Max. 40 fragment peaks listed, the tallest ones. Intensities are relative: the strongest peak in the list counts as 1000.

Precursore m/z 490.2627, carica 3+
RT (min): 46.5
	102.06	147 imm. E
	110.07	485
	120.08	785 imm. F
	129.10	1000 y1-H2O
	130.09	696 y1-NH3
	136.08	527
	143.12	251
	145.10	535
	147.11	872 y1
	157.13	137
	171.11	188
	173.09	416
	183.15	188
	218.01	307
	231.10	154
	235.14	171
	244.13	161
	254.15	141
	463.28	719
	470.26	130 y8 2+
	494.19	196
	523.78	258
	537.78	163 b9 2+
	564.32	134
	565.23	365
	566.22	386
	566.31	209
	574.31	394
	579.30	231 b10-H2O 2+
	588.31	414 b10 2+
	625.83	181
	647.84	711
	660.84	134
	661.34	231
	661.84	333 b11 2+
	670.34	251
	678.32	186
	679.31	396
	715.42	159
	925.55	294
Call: MLREMRGSITFK
Certainty: 90%
PTMs: none | Calculated mass: 1467.7690 Da | Error: -1.9 ppm | Source protein: Peripheral plasma membrane protein CASK (Cask, O70589) | Order not fixed by the main ion series: M1-E4, M5-I9

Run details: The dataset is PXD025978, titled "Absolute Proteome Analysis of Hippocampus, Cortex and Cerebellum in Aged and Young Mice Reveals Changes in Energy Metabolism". The sample was prepared from Mus musculus. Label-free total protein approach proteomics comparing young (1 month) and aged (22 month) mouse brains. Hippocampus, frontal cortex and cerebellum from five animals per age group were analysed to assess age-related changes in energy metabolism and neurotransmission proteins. Sample conditions: strain: C57BL/10J; extract: SDS lysate, MED FASP LysC and trypsin digest. Proteolysis: trypsin. These are HCD spectra acquired on Q Exactive HF.